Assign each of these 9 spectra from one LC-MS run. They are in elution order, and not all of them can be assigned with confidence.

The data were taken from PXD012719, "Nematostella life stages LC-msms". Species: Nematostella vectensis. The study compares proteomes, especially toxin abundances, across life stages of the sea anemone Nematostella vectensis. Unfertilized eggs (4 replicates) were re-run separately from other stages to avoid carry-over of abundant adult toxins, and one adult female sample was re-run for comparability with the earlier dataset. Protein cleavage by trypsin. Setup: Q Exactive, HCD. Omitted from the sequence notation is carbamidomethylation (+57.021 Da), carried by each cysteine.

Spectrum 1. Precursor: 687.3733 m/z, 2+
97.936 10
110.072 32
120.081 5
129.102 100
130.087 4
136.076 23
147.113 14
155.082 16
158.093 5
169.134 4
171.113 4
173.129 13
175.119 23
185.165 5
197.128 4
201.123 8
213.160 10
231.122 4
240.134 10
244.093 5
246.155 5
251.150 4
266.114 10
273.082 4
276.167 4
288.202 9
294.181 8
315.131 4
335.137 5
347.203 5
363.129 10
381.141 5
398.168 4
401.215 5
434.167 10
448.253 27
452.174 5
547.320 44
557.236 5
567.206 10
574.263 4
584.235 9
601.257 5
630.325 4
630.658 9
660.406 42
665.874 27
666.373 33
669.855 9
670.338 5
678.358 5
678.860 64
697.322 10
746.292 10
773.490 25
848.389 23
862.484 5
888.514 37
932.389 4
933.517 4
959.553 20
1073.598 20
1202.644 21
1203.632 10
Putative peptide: (carb)-KENADLIVTATR
Confidence in the match: high, 85%
Modified residues: carbamylation on the N-terminus; Molecular formula: C57H100N18O21; Calculated mass: 1372.7310 Da
Peak labels: precursor-17(2+) = 678.860 | y5 = 547.320 | y6 = 660.406 | y8 = 888.514 | y4 = 448.253 | y7 = 773.490 | y1 = 175.119 | y11 = 1202.644 | y10 = 1073.598 | y9 = 959.553 | internal VT-28 = 173.129 | b6-17 = 697.322 | internal IV = 213.160 | b5-17 = 584.235 | internal VT = 201.123 | internal IV-28 = 185.165 | y1-17 = 158.093 | y3 = 347.203 | internal EN = 244.093 | b5 = 601.257 | y2 = 276.167 | b3-17 = 398.168 | internal ENA = 315.131

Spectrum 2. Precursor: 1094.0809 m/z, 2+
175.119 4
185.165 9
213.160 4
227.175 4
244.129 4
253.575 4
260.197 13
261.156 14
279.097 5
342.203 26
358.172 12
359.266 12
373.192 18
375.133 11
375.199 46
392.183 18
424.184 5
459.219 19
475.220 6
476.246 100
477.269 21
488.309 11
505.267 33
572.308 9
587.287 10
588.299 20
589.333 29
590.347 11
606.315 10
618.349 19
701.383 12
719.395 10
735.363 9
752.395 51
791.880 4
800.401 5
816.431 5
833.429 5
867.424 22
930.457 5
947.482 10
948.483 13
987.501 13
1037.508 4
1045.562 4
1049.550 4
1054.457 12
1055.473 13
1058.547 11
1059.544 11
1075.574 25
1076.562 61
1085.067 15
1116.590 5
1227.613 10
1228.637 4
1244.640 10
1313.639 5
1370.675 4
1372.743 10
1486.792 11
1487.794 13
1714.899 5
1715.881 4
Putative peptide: IVCVDINKQANDQTVEVIK selected as M+1
Confidence in the match: very high, 99%
Modified residues: only the fixed ones; Molecular formula: C93H160N26O32S; Calculated mass: 2185.1413 Da
Peak labels: b3 = 373.192 | precursor-17(2+) = 1085.067 | y2 = 260.197 | y17(2+) = 987.501 | y13 iso1 = 1487.794 | y3 = 359.266 | y13 = 1486.792 | y4 = 488.309 | y12 = 1372.743 | b5 = 587.287 | y11 = 1244.640 | y11-17 = 1227.613 | a2 = 185.165 | b14(2+) = 800.401 | y15 = 1714.899 | y10 = 1116.590 | y9 = 1045.562 | b14-17(2+) = 791.880 | b2 = 213.160 | b12 = 1370.675

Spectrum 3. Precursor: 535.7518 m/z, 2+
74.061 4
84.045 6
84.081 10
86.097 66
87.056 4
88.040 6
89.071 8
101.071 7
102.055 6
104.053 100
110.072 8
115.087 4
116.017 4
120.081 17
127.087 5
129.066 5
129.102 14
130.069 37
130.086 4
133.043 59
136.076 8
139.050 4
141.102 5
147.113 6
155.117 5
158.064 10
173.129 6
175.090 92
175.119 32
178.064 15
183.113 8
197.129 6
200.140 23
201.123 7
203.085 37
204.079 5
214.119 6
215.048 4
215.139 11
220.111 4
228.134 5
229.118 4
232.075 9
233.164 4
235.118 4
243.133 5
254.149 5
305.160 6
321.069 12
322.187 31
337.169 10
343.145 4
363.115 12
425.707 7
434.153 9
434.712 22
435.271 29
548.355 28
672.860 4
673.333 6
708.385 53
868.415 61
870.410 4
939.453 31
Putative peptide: MACCLLFR
Confidence in the match: very high, 99%
Modified residues: only the fixed ones; Molecular formula: C45H75N13O11S3; Calculated mass: 1069.4871 Da
Peak labels: imm(M) = 104.053 | a2 = 175.090 | imm(L/I) = 86.097 | y6 = 868.415 | imm(C(cam)) = 133.043 | y5 = 708.385 | b2 = 203.085 | y1 = 175.119 | y7 = 939.453 | y2 = 322.187 | y3 = 435.271 | y4 = 548.355 | y6(2+) = 434.712 | imm(F) = 120.081 | b3 = 363.115 | internal CC = 321.069 | internal AC = 232.075 | internal CCL = 434.153 | y2-17 = 305.160 | internal AC-28 = 204.079

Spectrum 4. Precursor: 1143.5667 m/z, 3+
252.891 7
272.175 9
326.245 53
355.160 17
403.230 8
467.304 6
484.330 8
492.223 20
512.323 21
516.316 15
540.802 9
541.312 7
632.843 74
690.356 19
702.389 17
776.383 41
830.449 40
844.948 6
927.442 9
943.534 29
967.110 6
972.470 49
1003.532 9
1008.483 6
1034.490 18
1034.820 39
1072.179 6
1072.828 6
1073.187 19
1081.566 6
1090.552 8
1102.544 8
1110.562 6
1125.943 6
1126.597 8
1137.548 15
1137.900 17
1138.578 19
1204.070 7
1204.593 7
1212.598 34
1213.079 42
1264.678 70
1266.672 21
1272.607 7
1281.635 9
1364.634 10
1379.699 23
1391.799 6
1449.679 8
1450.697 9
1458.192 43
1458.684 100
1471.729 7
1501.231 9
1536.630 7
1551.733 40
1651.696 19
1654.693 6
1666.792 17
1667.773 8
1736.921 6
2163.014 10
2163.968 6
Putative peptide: VLLWPQEHPFGN(deam)GVSVDGDDPSHIQWILDR selected as M+1
Confidence in the match: low, 55%
Next best: VLLWPQEHPFGNGVSVDGDDPSHIQWILDR selected as M+2, very low, 30%
The 1 Da shift has two readings: isotope or deamidation.
Peak labels for the first candidate: y26(2+) = 1458.684 | y10(2+) = 632.843 | y10 = 1264.678 | b3 = 326.245 | y22(2+) = 1213.079 | y13(2+) = 776.383 | y13 = 1551.733 | y6 = 830.449 | y27(3+) = 1034.820 | y7 = 943.534 | y11 = 1379.699 | b4 = 512.323 | internal PQEH = 492.223 | y11(2+) = 690.356 | y5 = 702.389 | internal PQE = 355.160 | y14 = 1666.792 | precursor-17(3+) = 1137.548 | y4 = 516.316 | y20-18 = 2163.014 | y8(2+) = 540.802 | b8 = 1003.532 | a4 = 484.330 | y26-18(2+) = 1449.679 | y3 = 403.230 | internal IQWI = 541.312 | y23-18(2+) = 1272.607 | y22-18(2+) = 1204.070 | b20 = 2163.968

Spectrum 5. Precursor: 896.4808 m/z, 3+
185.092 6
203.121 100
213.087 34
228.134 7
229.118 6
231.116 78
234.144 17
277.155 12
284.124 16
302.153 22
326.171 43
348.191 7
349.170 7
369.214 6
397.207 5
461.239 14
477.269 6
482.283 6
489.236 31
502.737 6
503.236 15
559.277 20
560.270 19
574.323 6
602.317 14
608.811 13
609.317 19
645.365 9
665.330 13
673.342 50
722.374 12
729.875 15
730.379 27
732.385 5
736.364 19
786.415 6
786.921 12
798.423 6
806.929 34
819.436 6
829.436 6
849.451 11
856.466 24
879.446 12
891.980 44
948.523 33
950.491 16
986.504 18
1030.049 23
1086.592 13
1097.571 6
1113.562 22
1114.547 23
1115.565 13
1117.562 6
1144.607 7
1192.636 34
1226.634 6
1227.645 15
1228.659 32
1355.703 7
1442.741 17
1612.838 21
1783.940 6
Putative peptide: MVAPDLYIAVGISGAIQHLAGMKDSK selected as M+2
Confidence in the match: very high, 99%
Modified residues: none; Molecular formula: C119H197N31O35S2; Calculated mass: 2684.4030 Da
Peak labels: a2 = 203.121 | b2 = 231.116 | y18(2+) = 891.980 | internal PDL = 326.171 | y16(2+) = 806.929 | y23(2+) = 1192.636 | internal PD = 213.087 | y19(2+) = 948.523 | y11 iso1 = 1228.659 | internal PDLY = 489.236 | y17(2+) = 856.466 | y10 = 1114.547 | y20(2+) = 1030.049 | b3 = 302.153 | y16 = 1612.838 | b6-18 = 609.317 | y7 = 736.364 | y9 = 986.504 | y2 = 234.144 | y14 = 1442.741 | internal APD = 284.124 | y11 = 1227.645 | internal PDLYI = 602.317 | y21(2+) = 1086.592 | y6 = 665.330 | internal LY = 277.155 | y8 = 849.451 | y13 = 1355.703 | internal YIA = 348.191 | internal AVG = 228.134 | y3 = 349.170 | internal DL = 229.118 | b24(2+) = 1226.634 | y16-17(2+) = 798.423 | internal PD-28 = 185.092 | y4 = 477.269 | internal APDL = 397.207

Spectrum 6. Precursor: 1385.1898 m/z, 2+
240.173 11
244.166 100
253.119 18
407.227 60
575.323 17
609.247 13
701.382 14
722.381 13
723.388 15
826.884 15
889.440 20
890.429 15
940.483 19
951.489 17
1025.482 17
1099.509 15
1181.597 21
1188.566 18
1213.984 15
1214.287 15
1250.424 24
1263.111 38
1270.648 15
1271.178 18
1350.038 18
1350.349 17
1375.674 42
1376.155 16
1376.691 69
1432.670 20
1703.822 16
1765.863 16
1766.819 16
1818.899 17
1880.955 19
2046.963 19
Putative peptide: LGFKEFLDDTHEGYIITSFFYPK selected as M+2
Confidence in the match: high, 90%
Modified residues: none; Molecular formula: C134H187N27O37; Calculated mass: 2766.3581 Da
Peak labels: y2 = 244.166 | y3 = 407.227 | precursor-17(2+) = 1375.674 | y7 = 889.440 | b12 = 1432.670 | b5 = 575.323 | b18-17(2+) = 1025.482 | b15 = 1765.863 | b6 iso1 = 723.388 | b14(2+) = 826.884 | b6 = 722.381

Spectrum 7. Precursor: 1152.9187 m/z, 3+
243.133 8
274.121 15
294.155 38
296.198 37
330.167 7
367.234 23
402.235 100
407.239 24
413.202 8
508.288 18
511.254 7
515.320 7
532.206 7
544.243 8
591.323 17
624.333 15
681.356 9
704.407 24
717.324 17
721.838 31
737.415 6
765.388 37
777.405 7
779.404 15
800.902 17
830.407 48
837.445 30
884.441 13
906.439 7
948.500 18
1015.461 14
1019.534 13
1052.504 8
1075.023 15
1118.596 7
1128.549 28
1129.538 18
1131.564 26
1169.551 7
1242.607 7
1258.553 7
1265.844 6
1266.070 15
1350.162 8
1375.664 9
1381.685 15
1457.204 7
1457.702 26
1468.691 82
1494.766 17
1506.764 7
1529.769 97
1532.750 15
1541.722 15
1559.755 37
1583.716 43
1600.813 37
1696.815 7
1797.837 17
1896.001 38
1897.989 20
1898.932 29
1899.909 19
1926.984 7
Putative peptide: ICEEGKIPDSLMSVPVVAPGEQVIEMMIPASK selected as M+2
Confidence in the match: high, 90%
Modified residues: only the fixed ones; Molecular formula: C150H252N36O48S4; Calculated mass: 3453.7268 Da
Peak labels: y4 = 402.235 | y14 = 1529.769 | b7 = 830.407 | y18 = 1896.001 | y14(2+) = 765.388 | internal VPV = 296.198 | b14 = 1559.755 | y15 = 1600.813 | b13-18(2+) = 721.838 | internal PVVA = 367.234 | y18(2+) = 948.500 | b6 = 717.324 | y15(2+) = 800.902 | b14-18 = 1541.722 | internal PGEQVI = 624.333 | b2 = 274.121 | y9 = 1019.534 | internal IE = 243.133 | internal IPDS = 413.202 | internal PDSLM = 544.243 | y10 = 1118.596 | b11 = 1242.607 | y8 = 906.439 | y5 = 515.320 | internal PGEQV = 511.254 | b4 = 532.206 | y7 = 777.405

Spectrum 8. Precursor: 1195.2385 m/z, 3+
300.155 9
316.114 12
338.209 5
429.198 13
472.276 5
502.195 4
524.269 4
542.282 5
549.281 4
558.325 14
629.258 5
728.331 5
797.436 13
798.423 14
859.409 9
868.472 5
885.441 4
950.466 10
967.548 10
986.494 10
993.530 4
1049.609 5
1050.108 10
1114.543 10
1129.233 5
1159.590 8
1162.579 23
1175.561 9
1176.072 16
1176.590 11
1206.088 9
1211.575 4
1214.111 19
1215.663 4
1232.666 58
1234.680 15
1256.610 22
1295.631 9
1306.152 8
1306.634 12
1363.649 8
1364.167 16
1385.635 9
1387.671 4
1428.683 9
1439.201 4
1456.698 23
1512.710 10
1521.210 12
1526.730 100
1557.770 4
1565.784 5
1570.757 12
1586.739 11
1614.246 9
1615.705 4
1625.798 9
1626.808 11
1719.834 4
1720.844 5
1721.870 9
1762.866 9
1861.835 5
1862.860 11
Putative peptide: ELLGEEGEDVTSPYTSIHVPAFSMSELENFVR selected as M+1
Confidence in the match: high, 90%
Modified residues: none; Molecular formula: C158H240N38O55S; Calculated mass: 3581.6872 Da
Peak labels: y13 = 1526.730 | y20(2+) = 1162.579 | y26(2+) = 1456.698 | y22(2+) = 1256.610 | internal LGEE = 429.198 | y27(2+) = 1521.210 | internal GEE = 316.114 | y14 iso1 = 1626.808 | y27-17(2+) = 1512.710 | y14 = 1625.798 | y15 = 1762.866 | y29(2+) = 1614.246 | y21(2+) = 1206.088 | internal LGE = 300.155 | y23(2+) = 1306.152 | y24(2+) = 1363.649 | b3-18 = 338.209 | b5 = 542.282 | y10 = 1211.575 | b5-18 = 524.269

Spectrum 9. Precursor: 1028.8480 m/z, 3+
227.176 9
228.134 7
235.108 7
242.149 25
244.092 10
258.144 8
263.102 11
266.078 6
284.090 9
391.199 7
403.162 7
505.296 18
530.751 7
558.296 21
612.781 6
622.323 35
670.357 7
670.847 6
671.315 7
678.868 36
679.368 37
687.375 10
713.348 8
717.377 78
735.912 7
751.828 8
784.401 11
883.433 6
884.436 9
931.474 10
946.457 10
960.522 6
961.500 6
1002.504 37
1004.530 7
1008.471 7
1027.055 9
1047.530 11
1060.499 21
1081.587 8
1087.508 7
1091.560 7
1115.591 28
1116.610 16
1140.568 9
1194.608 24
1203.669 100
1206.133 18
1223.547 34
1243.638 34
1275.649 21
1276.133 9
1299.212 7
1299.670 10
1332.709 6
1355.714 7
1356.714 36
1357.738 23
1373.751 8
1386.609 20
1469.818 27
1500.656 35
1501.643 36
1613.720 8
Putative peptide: DFASLHLFALQLLIN(deam)YYNNDPDTKEK selected as M+1
Confidence in the match: high, 85%
Modified residues: deamidation on N15; Molecular formula: C142H211N33O44; Calculated mass: 3082.5288 Da
Peak labels: y6 = 717.377 | b9 = 1002.504 | b12(2+) iso1 = 679.368 | b12(2+) = 678.868 | y12 = 1501.643 | b12 = 1356.714 | b11(2+) = 622.323 | b11 = 1243.638 | y10 = 1223.547 | b10 = 1115.591 | b13 = 1469.818 | internal LQ = 242.149 | y9 = 1060.499 | b10(2+) = 558.296 | y21(2+) = 1275.649 | y11 = 1386.609 | y4 = 505.296 | b2 = 263.102 | b7 = 784.401 | b8 = 931.474 | y8 = 946.457 | internal LL = 227.176 | y2-18 = 258.144 | b12-17(2+) = 670.357 | a2 = 235.108 | b4-18 = 403.162 | b6 = 671.315 | y9(2+) = 530.751